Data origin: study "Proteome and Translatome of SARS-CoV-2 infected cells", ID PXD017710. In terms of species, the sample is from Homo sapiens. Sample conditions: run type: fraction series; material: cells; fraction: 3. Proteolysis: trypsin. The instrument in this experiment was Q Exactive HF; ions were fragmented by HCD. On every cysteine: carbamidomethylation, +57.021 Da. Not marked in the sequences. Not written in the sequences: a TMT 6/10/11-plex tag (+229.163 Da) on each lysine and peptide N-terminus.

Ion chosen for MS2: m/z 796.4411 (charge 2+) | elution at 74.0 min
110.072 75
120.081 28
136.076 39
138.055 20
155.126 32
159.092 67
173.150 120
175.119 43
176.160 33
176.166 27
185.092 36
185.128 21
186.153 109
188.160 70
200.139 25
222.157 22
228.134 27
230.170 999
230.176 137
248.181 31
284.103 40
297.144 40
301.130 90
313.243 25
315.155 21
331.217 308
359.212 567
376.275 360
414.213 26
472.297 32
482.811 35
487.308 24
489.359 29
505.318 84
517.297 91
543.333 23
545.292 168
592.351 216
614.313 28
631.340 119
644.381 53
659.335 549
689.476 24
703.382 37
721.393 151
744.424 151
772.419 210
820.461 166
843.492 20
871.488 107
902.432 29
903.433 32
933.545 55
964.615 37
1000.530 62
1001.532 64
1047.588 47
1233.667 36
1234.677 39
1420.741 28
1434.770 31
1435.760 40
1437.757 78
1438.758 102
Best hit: EWNIVESEK
ID confidence: 0.99
Mods: only the fixed ones
Molecular formula: C66[13C]8H116N14[15N]2O22
Mass error: +1.1 ppm
Bond coverage: 8 of 8
Protein match: RNA polymerase-associated protein RTF1 homolog (RTF1, Q92541)
Position in protein: 569-577
Observed mass: 1590.868 Da
Interpreted peaks: 376.28 y1 +K, 505.32 y2 +E, 592.35 y3 +S, 721.39 y4 +E, 820.46 y5 +V, 933.55 y6 +I, 1047.59 y7 +N, 1233.67 y8 +W, 359.21 b1 +E, 545.29 b2 +W, 659.34 b3 +N, 772.42 b4 +I, 871.49 b5 +V, 1000.53 b6 +E, 487.31 y2-H2O, 703.38 y4-H2O, 331.22 a1, 517.30 a2, 631.34 a3, 744.42 a4, 843.49 a5, 200.14 NI-CO internal, 228.13 NI internal, 301.13 WN internal, 414.21 WNI internal, 159.09 imm(W), 230.17 tag ion, 1001.53 b6 M+1, 1234.68 y8 M+1